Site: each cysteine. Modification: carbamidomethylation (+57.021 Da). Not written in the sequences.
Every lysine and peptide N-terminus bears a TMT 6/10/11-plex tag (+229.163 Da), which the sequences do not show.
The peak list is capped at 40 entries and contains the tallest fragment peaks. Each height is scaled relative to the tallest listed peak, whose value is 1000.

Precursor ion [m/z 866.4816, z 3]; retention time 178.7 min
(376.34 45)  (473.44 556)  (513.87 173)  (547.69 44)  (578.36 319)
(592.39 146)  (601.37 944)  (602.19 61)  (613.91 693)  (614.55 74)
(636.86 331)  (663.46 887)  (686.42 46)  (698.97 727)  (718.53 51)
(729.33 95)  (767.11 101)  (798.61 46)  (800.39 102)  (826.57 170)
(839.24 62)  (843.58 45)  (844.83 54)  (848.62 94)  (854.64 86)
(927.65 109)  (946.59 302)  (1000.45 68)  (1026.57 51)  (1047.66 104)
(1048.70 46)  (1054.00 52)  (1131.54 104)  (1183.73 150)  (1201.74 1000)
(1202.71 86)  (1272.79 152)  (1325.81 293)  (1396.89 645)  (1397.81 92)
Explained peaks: 376.34 = y1; 473.44 = y2; 513.87 = b8^2; 601.37 = y4; 602.19 = y4 isotope; 613.91 = b10^2; 614.55 = b4; 636.86 = y11^2; 663.46 = b11^2; 686.42 = y12^2; 698.97 = b12^2; 767.11 = b14-18^2; 798.61 = b6; 826.57 = b15^2; 927.65 = b7; 946.59 = y7; 1026.57 = b8; 1047.66 = y8; 1048.70 = y8 isotope; 1054.00 = b20-18^2; 1183.73 = y10-18; 1201.74 = y10; 1202.71 = y10 isotope; 1272.79 = y11; 1325.81 = b11; 1396.89 = b12; 1397.81 = b12 isotope
Top candidate: GVIDLAEVEAVAPGTPTM[Oxidation]GAPK (0.99)
Formula: C109[13C]8H195N25[15N]2O36S
Share of listed intensity explained: 86%
Bonds covered: 12 of 21
Observed mass: 2596.423 Da

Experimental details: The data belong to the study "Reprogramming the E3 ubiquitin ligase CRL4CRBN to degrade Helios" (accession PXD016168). The sample was obtained from Homo sapiens. Recorded for this sample: run type: fraction series; strain: Jurkat; material: cells; health: T-cell acute lymphoblastic leukemia cell line; time: 4 hours; tmt channels: vehicle (DMSO) x3, ALV1 1 µM, ALV2 1 µM; fraction: 12. Digestion was done with trypsin. The fragmentation method was CID, and the measurements were made on Orbitrap Fusion Lumos. The fragment scans are low resolution (about ±0.5 m/z).